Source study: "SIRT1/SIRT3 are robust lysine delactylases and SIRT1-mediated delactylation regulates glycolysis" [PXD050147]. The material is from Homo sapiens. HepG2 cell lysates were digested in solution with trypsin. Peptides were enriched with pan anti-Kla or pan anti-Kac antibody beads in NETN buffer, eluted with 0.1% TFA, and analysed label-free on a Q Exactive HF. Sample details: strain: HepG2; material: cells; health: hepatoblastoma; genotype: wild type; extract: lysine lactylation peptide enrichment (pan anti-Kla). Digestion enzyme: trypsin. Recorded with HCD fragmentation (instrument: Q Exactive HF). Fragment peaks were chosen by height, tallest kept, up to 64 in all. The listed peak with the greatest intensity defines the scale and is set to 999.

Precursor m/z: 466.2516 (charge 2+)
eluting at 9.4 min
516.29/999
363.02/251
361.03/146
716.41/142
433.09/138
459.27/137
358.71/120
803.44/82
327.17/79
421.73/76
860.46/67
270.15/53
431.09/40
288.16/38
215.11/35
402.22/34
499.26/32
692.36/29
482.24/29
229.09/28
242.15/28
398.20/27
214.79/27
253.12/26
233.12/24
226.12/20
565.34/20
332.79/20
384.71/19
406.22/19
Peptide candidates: {"AGSK[Lactyl]GGNLR": "75%", "other": "25%"}
Measured neutral mass: 930.489 Da
Marked peaks: 229.09 int GGN, 270.15 int SK[Lactyl]-H2O, 288.16 int SK[Lactyl], 358.71 y6++, 398.20 b4-H2O, 402.22 y7++, 421.73 y8-H2O++, 459.27 y4, 499.26 y5-NH3, 516.29 y5, 716.41 y6, 803.44 y7, 860.46 y8